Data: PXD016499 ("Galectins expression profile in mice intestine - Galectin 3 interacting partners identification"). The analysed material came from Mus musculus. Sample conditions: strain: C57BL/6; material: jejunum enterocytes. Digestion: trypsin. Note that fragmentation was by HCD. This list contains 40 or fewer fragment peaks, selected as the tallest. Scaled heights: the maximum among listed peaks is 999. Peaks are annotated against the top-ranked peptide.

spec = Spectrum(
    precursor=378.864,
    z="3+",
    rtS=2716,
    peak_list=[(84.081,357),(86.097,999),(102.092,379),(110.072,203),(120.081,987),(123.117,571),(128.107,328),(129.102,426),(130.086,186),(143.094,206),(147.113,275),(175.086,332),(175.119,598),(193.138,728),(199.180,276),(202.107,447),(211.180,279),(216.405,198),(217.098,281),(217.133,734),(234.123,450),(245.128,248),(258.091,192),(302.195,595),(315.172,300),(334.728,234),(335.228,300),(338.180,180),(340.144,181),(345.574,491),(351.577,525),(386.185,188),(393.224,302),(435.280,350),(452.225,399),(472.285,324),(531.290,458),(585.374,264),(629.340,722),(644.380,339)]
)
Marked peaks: 147.113 [y1 +K], 629.340 [y5], 315.172 [y5²⁺], 129.102 [y1-H2O], 130.086 [y1-NH3], 234.123 [a2], 84.081 [immonium K-NH3], 120.081 [immonium F]
Proposed peptide: NFPFPC[Carbamidomethyl]KPK
Reliability: highly likely, 90%
PTMs: carbamidomethylation on C6
Chemical formula: C54H79N13O12S
Intensity explained: 23%
Bonds covered: 2 of 8
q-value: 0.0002
From protein: Phospholipase B1, membrane-associated (Plb1, Q3TTY0)
Species: Mus musculus
Neutral mass: 1133.570 Da
Order taken from the database: N1-F4, P5-P8